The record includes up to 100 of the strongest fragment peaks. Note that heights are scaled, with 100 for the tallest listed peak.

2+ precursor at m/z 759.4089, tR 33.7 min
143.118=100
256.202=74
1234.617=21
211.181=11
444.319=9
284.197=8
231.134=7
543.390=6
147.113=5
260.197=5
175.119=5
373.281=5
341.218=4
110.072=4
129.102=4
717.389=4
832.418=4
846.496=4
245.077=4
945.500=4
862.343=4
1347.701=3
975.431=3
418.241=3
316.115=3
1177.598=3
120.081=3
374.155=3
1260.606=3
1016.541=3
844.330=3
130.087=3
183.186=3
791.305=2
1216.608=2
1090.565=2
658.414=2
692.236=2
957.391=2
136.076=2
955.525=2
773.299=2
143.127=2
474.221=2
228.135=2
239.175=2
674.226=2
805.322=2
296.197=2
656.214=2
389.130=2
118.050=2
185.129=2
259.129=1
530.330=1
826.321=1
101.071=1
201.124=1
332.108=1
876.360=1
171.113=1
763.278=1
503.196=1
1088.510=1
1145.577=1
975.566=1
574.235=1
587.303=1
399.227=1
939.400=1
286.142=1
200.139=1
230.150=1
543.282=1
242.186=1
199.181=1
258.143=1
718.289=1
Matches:
#1 [+57.0215]-LIGSDESTDVALLK (0.85)
#2 something unlisted (0.15)
Modified residues: carbamidomethylation on the N-terminus; Formula: C65H112N16O25; Error: +3.2 ppm; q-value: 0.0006; Stretches of unproven order: S7-T8
Ion assignments:
mz,ion
129.102,y1-H2O
130.087,y1-NH3
143.118,a1
147.113,y1
171.113,b1
185.129,internal AL
242.186,y2-H2O
245.077,internal DE
256.202,a2
258.143,internal IGS
260.197,y2
284.197,b2
286.142,internal DVA
332.108,internal SDE
341.218,b3
373.281,y3
389.130,internal GSDE
399.227,internal DVAL
444.319,y4
543.282,b5
543.390,y5
658.414,y6
846.496,y8
975.431,b9
1090.565,y10
1177.598,y11
1216.608,y12-H2O
1234.617,y12
1347.701,y13

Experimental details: This sample is of Methylomonas sp. origin. The study asks why a single-point mutation (L219M) in alanyl-tRNA synthetase raises lactate tolerance in the methanotroph Methylomonas sp. DH-1. Whole-cell proteomes of strains carrying wild-type AlaRS or AlaRS L219M were compared under normal growth and lactate stress. The peptides come from proteins digested with trypsin. Recorded with HCD fragmentation (instrument: Q Exactive Plus).